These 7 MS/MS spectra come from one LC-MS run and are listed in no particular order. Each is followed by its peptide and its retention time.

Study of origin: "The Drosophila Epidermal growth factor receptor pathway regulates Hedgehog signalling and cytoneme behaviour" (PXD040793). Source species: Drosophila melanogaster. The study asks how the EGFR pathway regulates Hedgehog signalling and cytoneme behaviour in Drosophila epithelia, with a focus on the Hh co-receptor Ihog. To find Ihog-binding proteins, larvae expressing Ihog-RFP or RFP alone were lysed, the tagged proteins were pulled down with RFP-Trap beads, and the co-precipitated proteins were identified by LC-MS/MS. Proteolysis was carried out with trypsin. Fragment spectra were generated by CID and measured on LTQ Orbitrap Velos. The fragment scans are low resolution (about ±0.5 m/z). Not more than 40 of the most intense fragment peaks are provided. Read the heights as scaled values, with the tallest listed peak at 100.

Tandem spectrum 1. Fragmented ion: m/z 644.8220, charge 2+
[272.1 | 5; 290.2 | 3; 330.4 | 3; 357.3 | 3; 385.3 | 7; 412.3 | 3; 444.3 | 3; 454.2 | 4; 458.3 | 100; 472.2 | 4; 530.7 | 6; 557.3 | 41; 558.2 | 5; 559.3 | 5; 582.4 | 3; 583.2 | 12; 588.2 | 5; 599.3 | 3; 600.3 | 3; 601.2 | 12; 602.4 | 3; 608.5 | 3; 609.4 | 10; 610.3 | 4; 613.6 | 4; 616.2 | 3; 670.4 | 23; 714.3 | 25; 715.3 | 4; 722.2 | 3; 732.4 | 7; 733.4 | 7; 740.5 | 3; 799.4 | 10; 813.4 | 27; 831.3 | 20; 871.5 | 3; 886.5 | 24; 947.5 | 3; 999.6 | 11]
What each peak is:
458.3,y3
557.3,y4
670.4,y5
799.4,y6
886.5,y7
999.6,y8
732.4,b6
831.3,b7
272.1,b2-H2O
385.3,b3-H2O
472.2,b4-H2O
601.2,b5-H2O
714.3,b6-H2O
813.4,b7-H2O
558.2,y4 isotope
602.4,b5-H2O isotope
715.3,b6-H2O isotope
Top hit: EC[Carbamidomethyl]ISEIVPWR
Posterior probability: 99%
tR = 102.0 min

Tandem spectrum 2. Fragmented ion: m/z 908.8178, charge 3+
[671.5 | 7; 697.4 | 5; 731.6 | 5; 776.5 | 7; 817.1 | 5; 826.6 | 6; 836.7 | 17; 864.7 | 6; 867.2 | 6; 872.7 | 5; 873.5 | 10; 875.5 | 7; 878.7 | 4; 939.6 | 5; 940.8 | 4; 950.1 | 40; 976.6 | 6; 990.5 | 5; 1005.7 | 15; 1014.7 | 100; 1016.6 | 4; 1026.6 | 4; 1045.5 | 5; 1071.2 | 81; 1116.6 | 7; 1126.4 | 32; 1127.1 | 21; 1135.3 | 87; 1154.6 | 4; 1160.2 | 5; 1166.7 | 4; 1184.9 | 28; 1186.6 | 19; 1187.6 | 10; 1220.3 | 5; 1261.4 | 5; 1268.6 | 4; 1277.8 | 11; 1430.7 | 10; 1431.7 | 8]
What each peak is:
1045.5,y10
836.7,y16++
950.1,y18++
1014.7,y19++
1071.2,y20++
1135.3,y21++
1184.9,y22++
1220.3,y23++
1277.8,y24++
697.4,b7
826.6,b8
939.6,b9
1005.7,y19-H2O++
1126.4,y21-H2O++
Top hit: AVDAVQIEINPLAETDKGEVISVDAK
Posterior probability: 99%
tR = 110.0 min

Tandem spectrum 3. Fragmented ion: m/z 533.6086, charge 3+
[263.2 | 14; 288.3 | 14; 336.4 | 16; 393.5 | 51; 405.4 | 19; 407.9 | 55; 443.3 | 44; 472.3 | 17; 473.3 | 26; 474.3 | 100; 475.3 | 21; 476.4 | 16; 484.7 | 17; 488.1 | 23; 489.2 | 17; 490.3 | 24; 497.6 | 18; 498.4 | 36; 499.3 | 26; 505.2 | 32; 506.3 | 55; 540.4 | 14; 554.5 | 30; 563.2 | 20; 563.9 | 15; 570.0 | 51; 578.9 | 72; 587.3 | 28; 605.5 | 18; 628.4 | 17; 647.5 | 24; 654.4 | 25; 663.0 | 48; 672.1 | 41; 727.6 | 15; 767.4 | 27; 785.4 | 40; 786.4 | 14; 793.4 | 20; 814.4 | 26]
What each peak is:
288.3,y2
474.3,y4
587.3,y5
785.4,y7
393.5,y7++
473.3,y8++
578.9,y10++
672.1,y11++
443.3,b3
540.4,b4
654.4,b5
814.4,b6
407.9,b6++
563.2,b9++
767.4,y7-H2O
554.5,b9-H2O++
647.5,b11-H2O++
475.3,y4 isotope
786.4,y7 isotope
Top hit: KQWPNC[Carbamidomethyl]PTIGEIR
Posterior probability: 99%
tR = 74.1 min

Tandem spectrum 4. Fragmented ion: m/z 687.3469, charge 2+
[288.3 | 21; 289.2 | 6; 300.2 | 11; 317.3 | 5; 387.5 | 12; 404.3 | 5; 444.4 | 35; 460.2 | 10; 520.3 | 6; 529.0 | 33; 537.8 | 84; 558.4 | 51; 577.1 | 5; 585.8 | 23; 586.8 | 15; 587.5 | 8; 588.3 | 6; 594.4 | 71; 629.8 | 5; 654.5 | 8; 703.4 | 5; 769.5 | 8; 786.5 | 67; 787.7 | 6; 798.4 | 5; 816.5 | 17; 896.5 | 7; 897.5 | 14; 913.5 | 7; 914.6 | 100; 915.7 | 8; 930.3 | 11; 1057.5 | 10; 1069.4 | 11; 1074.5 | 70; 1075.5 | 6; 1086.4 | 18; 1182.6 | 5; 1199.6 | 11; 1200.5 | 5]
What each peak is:
288.3,y2
387.5,y3
444.4,y4
558.4,y5
786.5,y7
914.6,y8
1074.5,y9
537.8,y9++
594.4,y10++
629.8,y11++
300.2,b3
460.2,b4
588.3,b5
703.4,b6
816.5,b7
930.3,b8
1086.4,b10
1199.6,b11
654.5,y6-NH3
769.5,y7-NH3
896.5,y8-H2O
897.5,y8-NH3
1057.5,y9-NH3
529.0,y9-H2O++
798.4,b7-H2O
913.5,b8-NH3
1069.4,b10-NH3
1182.6,b11-NH3
787.7,y7 isotope
915.7,y8 isotope
1075.5,y9 isotope
1200.5,b11 isotope
Top hit: DALC[Carbamidomethyl]QDLNGVLR
Posterior probability: 99%
tR = 97.0 min

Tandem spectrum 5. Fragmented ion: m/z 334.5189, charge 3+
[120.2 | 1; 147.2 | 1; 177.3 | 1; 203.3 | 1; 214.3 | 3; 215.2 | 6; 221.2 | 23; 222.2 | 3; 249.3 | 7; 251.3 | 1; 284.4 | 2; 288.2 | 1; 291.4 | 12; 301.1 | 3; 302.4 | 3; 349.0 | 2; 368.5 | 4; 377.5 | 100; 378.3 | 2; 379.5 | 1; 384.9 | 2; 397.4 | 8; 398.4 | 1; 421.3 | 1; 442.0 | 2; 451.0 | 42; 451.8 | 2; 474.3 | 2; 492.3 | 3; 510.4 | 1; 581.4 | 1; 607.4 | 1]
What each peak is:
397.4,y3
291.4,y5++
349.0,y6++
377.5,y7++
451.0,y8++
301.1,y8+++
249.3,b2
421.3,b4
492.3,b5
368.5,y7-H2O++
221.2,a2
398.4,y3 isotope
Top hit: TFGDAIIHK
Posterior probability: 99%
tR = 50.5 min

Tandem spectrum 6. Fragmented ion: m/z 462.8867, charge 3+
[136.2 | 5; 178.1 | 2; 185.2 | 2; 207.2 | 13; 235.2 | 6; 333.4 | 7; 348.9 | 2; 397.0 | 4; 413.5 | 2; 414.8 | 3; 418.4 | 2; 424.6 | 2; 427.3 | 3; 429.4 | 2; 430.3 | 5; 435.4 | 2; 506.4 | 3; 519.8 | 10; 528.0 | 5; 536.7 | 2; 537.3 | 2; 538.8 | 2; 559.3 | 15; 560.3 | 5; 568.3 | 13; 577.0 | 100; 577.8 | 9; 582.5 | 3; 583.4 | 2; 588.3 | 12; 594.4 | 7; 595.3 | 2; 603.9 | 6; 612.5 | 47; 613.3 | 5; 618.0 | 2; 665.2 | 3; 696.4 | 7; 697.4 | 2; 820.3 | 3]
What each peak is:
559.3,y4
696.4,y5
519.8,y8++
577.0,y9++
612.5,y10++
235.2,b2
414.8,b7++
528.0,b9++
207.2,a2
560.3,y4 isotope
697.4,y5 isotope
Top hit: YANDNIHPEWK
Posterior probability: 99%
tR = 48.6 min

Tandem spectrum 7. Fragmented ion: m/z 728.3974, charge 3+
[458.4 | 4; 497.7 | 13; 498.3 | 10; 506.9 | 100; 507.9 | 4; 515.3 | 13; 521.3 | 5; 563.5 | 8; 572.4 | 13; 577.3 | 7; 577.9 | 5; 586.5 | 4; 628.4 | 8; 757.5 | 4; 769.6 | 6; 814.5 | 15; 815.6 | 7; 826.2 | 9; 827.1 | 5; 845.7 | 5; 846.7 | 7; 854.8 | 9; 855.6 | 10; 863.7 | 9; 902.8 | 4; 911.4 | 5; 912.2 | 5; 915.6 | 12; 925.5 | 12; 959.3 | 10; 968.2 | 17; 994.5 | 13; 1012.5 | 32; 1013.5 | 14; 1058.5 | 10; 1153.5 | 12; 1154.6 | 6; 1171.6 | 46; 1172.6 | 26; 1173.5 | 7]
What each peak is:
515.3,y5
628.4,y6
757.5,y7
814.5,y8
915.6,y9
1012.5,y10
506.9,y10++
563.5,y11++
911.4,y17++
968.2,y18++
572.4,b5
1058.5,b9
1171.6,b10
586.5,b10++
863.7,b16++
994.5,y10-H2O
577.3,b10-H2O++
826.2,b15-H2O++
854.8,y16++ or b16-H2O++
815.6,y8 isotope
1013.5,y10 isotope
1172.6,b10 isotope
Top hit: FTILPHDFSIPTGELGPTLK
Posterior probability: 99%
tR = 121.1 min